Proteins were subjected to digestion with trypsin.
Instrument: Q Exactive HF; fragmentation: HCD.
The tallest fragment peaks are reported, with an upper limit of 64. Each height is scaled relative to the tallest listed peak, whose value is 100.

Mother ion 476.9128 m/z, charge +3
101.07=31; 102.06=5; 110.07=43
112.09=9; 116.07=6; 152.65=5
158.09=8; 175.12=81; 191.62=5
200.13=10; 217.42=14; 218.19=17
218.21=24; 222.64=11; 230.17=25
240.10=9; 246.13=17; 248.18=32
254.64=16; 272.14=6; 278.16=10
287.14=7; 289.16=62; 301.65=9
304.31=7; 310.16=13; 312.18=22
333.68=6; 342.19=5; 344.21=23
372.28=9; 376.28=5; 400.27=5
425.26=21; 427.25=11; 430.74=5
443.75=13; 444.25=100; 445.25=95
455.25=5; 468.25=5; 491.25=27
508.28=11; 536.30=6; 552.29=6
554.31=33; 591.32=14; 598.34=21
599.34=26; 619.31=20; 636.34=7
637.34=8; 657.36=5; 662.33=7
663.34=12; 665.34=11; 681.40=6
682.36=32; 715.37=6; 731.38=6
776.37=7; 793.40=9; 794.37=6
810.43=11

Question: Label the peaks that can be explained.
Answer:
mz,ion
175.12,y1
312.18,y2
425.26,y3
554.31,y4
682.36,y5
810.43,y6
344.21,b1
491.25,b2
619.31,b3
158.09,y1-17
536.30,y4-18
665.34,y5-17
793.40,y6-17
427.25,b2-64
591.32,a3
101.07,Imm-Q
102.06,Imm-E
110.07,Imm-H
112.09,Imm-R-17
230.17,intact tag

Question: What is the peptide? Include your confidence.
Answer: [+229.1629]-NM[+15.9949]QQQELHR, probability 99%

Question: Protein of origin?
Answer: Telomerase-binding protein EST1A (Smg6, A6HGP2), residues 628 to 636.